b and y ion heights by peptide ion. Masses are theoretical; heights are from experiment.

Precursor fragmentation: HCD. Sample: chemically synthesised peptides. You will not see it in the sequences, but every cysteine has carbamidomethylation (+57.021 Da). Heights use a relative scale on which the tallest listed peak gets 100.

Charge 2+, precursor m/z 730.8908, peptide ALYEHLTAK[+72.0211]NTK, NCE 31
- [147.113,38.6] "y1"
- [185.128,40.2] "b2"
- [248.160,48.4] "y2"
- [348.192,45.0] "b3"
- [362.203,47.6] "y3"
- [364.192,27.5] "b6(2+)"
- [477.234,8.3] "b4"
- [492.777,43.7] "y8(2+)"
- [557.299,37.7] "y9(2+)"
- [562.320,32.6] "y4"
- [614.293,50.3] "b5"
- [633.357,46.8] "y5"
- [638.830,97.5] "y10(2+)"
- [657.838,13.4] "b11(2+)"
- [695.372,1.5] "y11(2+)"
- [727.377,34.1] "b6"
- [734.404,88.6] "y6"
- [847.488,82.3] "y7"
- [899.462,10.2] "b8"
- [984.547,100.0] "y8"
- [1099.578,18.6] "b9"
- [1113.590,28.1] "y9"
- [1213.621,6.2] "b10"
- [1276.653,23.2] "y10"
- [1314.669,18.1] "b11"

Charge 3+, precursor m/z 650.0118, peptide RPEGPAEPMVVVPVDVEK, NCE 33
- [147.113,15.3] "y1"
- [254.161,6.3] "b2"
- [276.155,6.7] "y2"
- [343.690,12.0] "y6(2+)"
- [369.182,14.9] "b7(2+)"
- [375.224,8.3] "y3"
- [383.204,7.0] "b3"
- [393.224,2.7] "y7(2+)"
- [417.709,29.7] "b8(2+)"
- [440.225,7.0] "b4"
- [483.229,5.6] "b9(2+)"
- [490.251,17.1] "y4"
- [532.763,10.2] "b10(2+)"
- [589.319,5.2] "y5"
- [608.315,19.0] "b6"
- [686.372,100.0] "y6"
- [737.358,77.5] "b7"
- [785.440,26.6] "y7"
- [884.509,24.6] "y8"
- [965.451,38.1] "b9"
- [983.577,15.6] "y9"
- [1064.519,16.8] "b10"
- [1163.588,7.4] "b11"

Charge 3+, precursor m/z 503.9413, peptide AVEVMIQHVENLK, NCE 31
- [147.113,100.0] "y1"
- [171.113,31.0] "b2"
- [260.197,72.9] "y2"
- [300.155,4.8] "b3"
- [370.208,3.5] "y6(2+)"
- [374.240,5.1] "y3"
- [399.224,0.9] "b4"
- [434.238,1.3] "y7(2+)"
- [490.780,5.4] "y8(2+)"
- [530.264,3.5] "b5"
- [556.300,22.1] "y9(2+)"
- [602.351,7.1] "y5"
- [605.834,8.2] "y10(2+)"
- [670.356,11.6] "y11(2+)"
- [739.410,8.1] "y6"
- [867.468,5.4] "y7"
- [980.552,5.3] "y8"
- [1111.593,3.6] "y9"

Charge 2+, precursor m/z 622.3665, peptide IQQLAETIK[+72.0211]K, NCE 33
- [147.113,26.7] "y1"
- [242.150,100.0] "b2"
- [347.229,54.8] "y2"
- [370.208,34.7] "b3"
- [460.313,18.6] "y3"
- [561.361,33.7] "y4"
- [690.403,26.6] "y5"
- [761.440,59.2] "y6"
- [874.524,43.9] "y7"
- [1002.583,51.5] "y8"

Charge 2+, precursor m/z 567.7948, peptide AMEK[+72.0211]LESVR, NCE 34
- [175.119,88.9] "y1"
- [203.085,27.9] "b2"
- [274.187,8.7] "y2"
- [302.177,26.2] "y5(2+)"
- [332.127,5.6] "b3"
- [361.219,31.0] "y3"
- [480.739,21.3] "b8(2+)"
- [490.262,49.8] "y4"
- [532.244,14.6] "b4"
- [603.346,89.9] "y5"
- [803.462,65.9] "y6"
- [932.505,100.0] "y7"
- [960.471,14.3] "b8"

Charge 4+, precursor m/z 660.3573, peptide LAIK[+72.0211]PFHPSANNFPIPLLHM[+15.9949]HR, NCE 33
- [175.119,28.6] "y1"
- [185.128,52.8] "b2"
- [230.110,7.1] "y3(2+)"
- [298.213,9.6] "b3"
- [411.724,8.5] "y6(2+)"
- [460.250,63.6] "y7(2+)"
- [596.272,16.2] "y4"
- [681.862,15.4] "b12(2+)"
- [709.356,17.2] "y5"
- [880.457,16.6] "y15(2+)"
- [919.493,100.0] "y7"
- [1129.630,25.7] "y9"

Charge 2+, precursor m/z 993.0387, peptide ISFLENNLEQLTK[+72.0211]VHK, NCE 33
- [147.113,19.4] "y1"
- [201.123,36.0] "b2"
- [284.172,100.0] "y2"
- [348.192,74.4] "b3"
- [383.240,53.7] "y3"
- [461.276,8.3] "b4"
- [583.356,58.7] "y4"
- [590.318,5.0] "b5"
- [684.404,85.1] "y5"
- [698.383,5.1] "y11(2+)"
- [797.488,56.2] "y6"
- [818.404,10.1] "b7"
- [925.547,44.6] "y7"
- [931.488,10.5] "b8"
- [1054.589,89.6] "y8"
- [1167.673,48.0] "y9"
- [1281.716,45.0] "y10"
- [1395.759,73.1] "y11"
- [1524.802,54.5] "y12"
- [1637.886,10.8] "y13"

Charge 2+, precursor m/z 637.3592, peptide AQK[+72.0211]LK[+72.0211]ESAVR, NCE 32
- [175.119,55.4] "y1"
- [200.103,100.0] "b2"
- [274.187,15.7] "y2"
- [345.224,3.9] "y3"
- [400.219,28.9] "b3"
- [432.257,6.9] "y4"
- [465.251,3.3] "b7(2+)"
- [513.303,4.7] "b4"
- [537.811,3.5] "y8(2+)"
- [561.299,12.7] "y5"
- [761.415,21.4] "y6"
- [842.462,0.8] "b6"
- [874.499,22.6] "y7"
- [1000.531,0.6] "b8"
- [1074.615,22.7] "y8"

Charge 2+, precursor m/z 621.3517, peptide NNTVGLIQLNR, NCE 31
- [175.119,18.7] "y1"
- [229.093,65.0] "b2"
- [289.162,7.0] "y2"
- [322.198,0.2] "y5(2+)"
- [330.141,20.7] "b3"
- [402.246,6.8] "y3"
- [407.251,0.3] "y7(2+)"
- [456.785,0.2] "y8(2+)"
- [486.231,0.5] "b5"
- [530.305,16.4] "y4"
- [599.315,0.4] "b6"
- [643.389,27.2] "y5"
- [712.399,0.4] "b7"
- [756.473,11.9] "y6"
- [813.494,100.0] "y7"
- [912.562,43.7] "y8"
- [1013.610,20.4] "y9"
- [1127.653,0.1] "y10"

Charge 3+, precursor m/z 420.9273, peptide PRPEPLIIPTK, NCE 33
- [147.113,33.9] "y1"
- [176.111,2.0] "b3(2+)"
- [240.632,11.4] "b4(2+)"
- [248.160,23.5] "y2"
- [254.161,30.9] "b2"
- [289.158,56.9] "b5(2+)"
- [345.213,100.0] "y3"
- [351.214,1.5] "b3"
- [458.297,19.4] "y4"
- [480.257,60.1] "b4"
- [571.381,8.6] "y5"
- [577.309,17.4] "b5"
- [684.465,1.8] "y6"
- [690.393,45.6] "b6"
- [803.477,14.7] "b7"

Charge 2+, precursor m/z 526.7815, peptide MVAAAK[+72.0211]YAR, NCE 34
- [175.119,16.4] "y1"
- [231.116,21.3] "b2"
- [246.156,3.1] "y2"
- [302.153,6.6] "b3"
- [305.171,0.8] "y4(2+)"
- [340.690,1.9] "y5(2+)"
- [373.190,1.5] "b4"
- [376.208,1.4] "y6(2+)"
- [409.219,8.2] "y3"
- [609.336,11.2] "y4"
- [644.344,0.8] "b6"
- [680.373,21.8] "y5"
- [751.410,29.9] "y6"
- [822.447,100.0] "y7"
- [921.515,12.6] "y8"

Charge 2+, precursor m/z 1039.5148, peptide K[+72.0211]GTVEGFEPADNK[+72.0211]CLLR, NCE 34
- [175.119,74.1] "y1"
- [258.145,60.6] "b2"
- [288.203,11.8] "y2"
- [359.193,100.0] "b3"
- [401.287,9.1] "y3"
- [458.261,11.3] "b4"
- [587.304,9.8] "b5"
- [1491.726,35.6] "y12"

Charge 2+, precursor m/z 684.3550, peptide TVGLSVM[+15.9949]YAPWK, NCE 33
- [147.113,10.0] "y1"
- [201.123,15.9] "b2"
- [258.145,86.2] "b3"
- [371.229,25.5] "b4"
- [455.728,5.9] "y7(2+)"
- [458.261,12.4] "b5"
- [910.449,42.7] "y7"
- [997.481,100.0] "y8"
- [1110.565,21.1] "y9"
- [1221.597,4.5] "b11"